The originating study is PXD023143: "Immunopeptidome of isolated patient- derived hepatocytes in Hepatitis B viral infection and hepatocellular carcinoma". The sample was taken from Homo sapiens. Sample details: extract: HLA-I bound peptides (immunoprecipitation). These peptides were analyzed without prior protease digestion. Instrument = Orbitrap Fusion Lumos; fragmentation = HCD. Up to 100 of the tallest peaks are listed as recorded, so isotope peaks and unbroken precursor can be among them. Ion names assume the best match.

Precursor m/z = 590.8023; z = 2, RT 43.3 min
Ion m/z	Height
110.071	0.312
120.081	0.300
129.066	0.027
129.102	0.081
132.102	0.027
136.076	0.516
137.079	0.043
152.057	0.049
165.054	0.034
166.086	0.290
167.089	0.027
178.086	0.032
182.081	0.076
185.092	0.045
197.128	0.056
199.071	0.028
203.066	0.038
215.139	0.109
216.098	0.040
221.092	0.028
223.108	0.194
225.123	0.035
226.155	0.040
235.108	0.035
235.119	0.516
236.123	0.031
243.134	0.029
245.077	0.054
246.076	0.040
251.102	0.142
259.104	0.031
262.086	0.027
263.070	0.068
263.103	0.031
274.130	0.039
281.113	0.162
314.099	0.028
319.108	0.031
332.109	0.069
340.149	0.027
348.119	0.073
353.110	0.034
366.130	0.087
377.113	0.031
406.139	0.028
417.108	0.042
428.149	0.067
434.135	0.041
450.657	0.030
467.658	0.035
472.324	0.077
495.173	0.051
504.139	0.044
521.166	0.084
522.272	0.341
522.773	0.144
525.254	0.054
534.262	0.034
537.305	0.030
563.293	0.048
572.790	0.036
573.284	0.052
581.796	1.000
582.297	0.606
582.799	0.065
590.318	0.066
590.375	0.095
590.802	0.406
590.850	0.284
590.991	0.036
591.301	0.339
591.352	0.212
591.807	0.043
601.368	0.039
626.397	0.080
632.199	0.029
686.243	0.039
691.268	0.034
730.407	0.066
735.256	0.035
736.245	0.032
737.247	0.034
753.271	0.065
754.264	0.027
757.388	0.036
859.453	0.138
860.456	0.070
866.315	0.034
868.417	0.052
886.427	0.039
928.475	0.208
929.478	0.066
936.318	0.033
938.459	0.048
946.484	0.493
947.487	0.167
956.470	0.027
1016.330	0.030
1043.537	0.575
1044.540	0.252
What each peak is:
mz,ion
132.102,y1 +L
472.324,y4 +LRA
601.368,y5 +E
730.407,y6 +E
859.453,y7 +E
946.484,y8 +S
1043.537,y9 +P
522.272,y9++
235.119,b2 +HP
525.254,b9++
928.475,y8-H2O
691.268,b6-H2O
581.796,prec-H2O++
590.802,prec++
185.092,int. PS
215.139,int. EL-CO
225.123,int. EL-H2O
243.134,int. EL
110.071,imm H
236.123,b2 13C
522.773,y9++ 13C
582.297,prec-H2O++ 13C
582.799,prec-H2O++ 13C2
591.301,prec++ 13C
591.807,prec++ 13C2
860.456,y7 13C
929.478,y8-H2O 13C
947.487,y8 13C
1044.540,y9 13C
Sequences that fit:
1) HPSEEELRAL	0.99
PTMs: none; Chemical formula: C50H81N15O18; Calculated monoisotopic mass: 1179.5884 Da; Mass error: +1.4 ppm; Backbone bonds with an ion: 7 of 9; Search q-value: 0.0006; From protein: Transmembrane protein 161A (TMEM161A, Q9NX61); Taxon: Homo sapiens; Residues the ladder does not order: L7-A9
Probable second peptide in the scan: YSDESGNM[Oxidation]DF (2+, m/z 590.71): y1 166.086, b2 251.102, y2 281.113, b3 366.130, y3 428.149, b4 495.173, y6 686.243, b7 753.271